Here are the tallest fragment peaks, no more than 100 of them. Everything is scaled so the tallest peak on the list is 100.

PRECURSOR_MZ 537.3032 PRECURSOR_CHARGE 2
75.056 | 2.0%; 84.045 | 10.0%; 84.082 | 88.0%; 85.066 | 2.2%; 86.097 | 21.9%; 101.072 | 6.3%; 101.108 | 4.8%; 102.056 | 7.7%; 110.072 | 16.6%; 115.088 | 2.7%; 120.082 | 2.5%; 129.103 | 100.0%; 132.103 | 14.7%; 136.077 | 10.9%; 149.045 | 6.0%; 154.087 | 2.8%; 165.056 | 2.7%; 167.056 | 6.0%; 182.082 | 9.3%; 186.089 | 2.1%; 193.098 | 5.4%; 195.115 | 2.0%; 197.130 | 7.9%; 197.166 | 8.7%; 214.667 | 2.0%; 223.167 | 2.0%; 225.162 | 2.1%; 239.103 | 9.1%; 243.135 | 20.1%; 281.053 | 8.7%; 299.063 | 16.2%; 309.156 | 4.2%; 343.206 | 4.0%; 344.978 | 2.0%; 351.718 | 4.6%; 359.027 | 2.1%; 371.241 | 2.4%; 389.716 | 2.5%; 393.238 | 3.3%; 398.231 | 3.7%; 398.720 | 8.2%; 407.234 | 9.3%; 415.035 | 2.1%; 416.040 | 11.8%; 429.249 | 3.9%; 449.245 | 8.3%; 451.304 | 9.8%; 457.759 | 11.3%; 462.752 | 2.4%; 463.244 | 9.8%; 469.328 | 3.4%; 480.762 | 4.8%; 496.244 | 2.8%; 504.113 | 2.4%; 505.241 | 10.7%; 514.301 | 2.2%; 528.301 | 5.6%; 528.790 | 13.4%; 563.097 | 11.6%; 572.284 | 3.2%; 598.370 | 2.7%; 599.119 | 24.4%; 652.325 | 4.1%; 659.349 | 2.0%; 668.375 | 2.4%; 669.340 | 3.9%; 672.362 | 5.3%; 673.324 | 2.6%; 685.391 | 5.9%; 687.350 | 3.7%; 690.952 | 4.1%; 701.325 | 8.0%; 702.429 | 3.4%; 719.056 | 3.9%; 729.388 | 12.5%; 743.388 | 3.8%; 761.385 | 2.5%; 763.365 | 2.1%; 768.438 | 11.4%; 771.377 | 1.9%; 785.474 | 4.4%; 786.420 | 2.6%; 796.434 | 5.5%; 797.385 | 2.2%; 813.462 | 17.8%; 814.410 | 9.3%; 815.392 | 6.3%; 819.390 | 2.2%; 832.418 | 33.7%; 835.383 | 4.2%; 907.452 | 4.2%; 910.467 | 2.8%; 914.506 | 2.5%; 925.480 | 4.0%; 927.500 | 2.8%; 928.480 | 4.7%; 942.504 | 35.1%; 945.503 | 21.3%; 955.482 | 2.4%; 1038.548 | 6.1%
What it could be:
* KLARESQEL (prob. 99%)
Molecular formula: C45H80N14O16
Theoretical neutral mass: 1072.5877 Da
Error: +3.9 ppm
Intensity explained: 45%
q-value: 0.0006
Protein's organism: Homo sapiens
Observed mass: 1072.592 Da
Fragment annotation:
132.103  y1
761.385  y6
832.418  y7
945.503  y8
469.328  b4
598.370  b5
343.206  b6^2
813.462  b7
407.234  b7^2
942.504  b8
243.135  y2-H2O
814.410  y7-H2O
815.392  y7-NH3
927.500  y8-H2O
928.480  y8-NH3
225.162  b2-NH3
668.375  b6-NH3
796.434  b7-NH3
398.231  b7-H2O^2
398.720  b7-NH3^2
925.480  b8-NH3
462.752  b8-H2O^2
463.244  b8-NH3^2
101.108  a1
914.506  a8
528.301  precursor-H2O^2
528.790  precursor-NH3^2
84.045  imm(E-H2O)
84.082  imm(K-NH3)
86.097  imm(L/I)
101.072  imm(Q)
102.056  imm(E)

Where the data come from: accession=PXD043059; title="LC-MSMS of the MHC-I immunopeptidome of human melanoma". The sample originates from Homo sapiens. Recorded for this sample: extract: MHC class I immunoprecipitated peptides. These peptides were analyzed without prior protease digestion. Recorded on orbitrap.